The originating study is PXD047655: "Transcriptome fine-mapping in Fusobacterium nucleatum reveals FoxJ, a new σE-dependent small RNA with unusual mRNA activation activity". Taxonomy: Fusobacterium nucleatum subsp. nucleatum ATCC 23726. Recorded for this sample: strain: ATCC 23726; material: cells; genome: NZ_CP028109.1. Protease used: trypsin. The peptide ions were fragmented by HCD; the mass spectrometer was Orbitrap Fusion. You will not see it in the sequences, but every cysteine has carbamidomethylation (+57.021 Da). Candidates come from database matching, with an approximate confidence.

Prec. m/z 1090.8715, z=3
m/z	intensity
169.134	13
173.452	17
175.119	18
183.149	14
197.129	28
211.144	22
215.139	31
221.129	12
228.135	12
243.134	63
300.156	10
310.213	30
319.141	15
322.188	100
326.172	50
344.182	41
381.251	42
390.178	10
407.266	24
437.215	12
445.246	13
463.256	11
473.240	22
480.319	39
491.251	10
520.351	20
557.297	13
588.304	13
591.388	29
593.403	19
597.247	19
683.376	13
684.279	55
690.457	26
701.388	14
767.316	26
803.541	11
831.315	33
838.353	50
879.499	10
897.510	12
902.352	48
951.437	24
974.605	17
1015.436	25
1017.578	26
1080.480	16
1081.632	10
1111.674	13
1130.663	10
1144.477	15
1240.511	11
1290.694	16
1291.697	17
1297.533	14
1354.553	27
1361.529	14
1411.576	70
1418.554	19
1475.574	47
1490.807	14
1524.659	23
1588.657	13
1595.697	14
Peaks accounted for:
175.12  y(1) +R
322.19  y(2) +F
437.22  y(3) +D
597.25  y(4) +C
684.28  y(5) +S
831.32  y(6) +M(ox)
902.35  y(7) +A
1015.44  y(8) +L
1144.48  y(9) +E
1361.53  y(11) +GC
1418.55  y(12) +G
1475.57  y(13) +G
1588.66  y(14) +L
243.13  b(2) +IE
344.18  b(3) +T
491.25  b(4) +F
588.30  b(5) +P
701.39  b(6) +L
897.51  b(8) +PV
1081.63  b(10) +IA
767.32  y(6)-CH4SO
838.35  y(7)-CH4SO
951.44  y(8)-CH4SO
1080.48  y(9)-CH4SO
1240.51  y(10)-CH4SO
1297.53  y(11)-CH4SO
1354.55  y(12)-CH4SO
1411.58  y(13)-CH4SO
1524.66  y(14)-CH4SO
1595.70  y(15)-CH4SO
326.17  b(3)-H2O
473.24  b(4)-H2O
683.38  b(6)-H2O
879.50  b(8)-H2O
215.14  a(2)
463.26  a(4)
169.13  int PV-CO
183.15  int PL-CO
197.13  int PV
211.14  int PL
228.14  int IN
310.21  int LPV
319.14  int NGF
381.25  int PVIA
390.18  int NGFA
407.27  int PLPV
480.32  int PVIAV
520.35  int PLPVI
591.39  int PLPVIA
593.40  int PVIAVI
Top candidate: IETFPLPVIAVINGFALGGGCELAM(ox)SCDFR
Match confidence: 99%
Calculated monoisotopic mass: 3269.5923 Da; Precursor mass error: +0.1 ppm; Bond coverage: 20 of 29; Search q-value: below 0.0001; Observed mass: 3269.593 Da; Residues the ladder does not order: I1-E2, P7-V8, I9-A10, V11-A16, G20-C21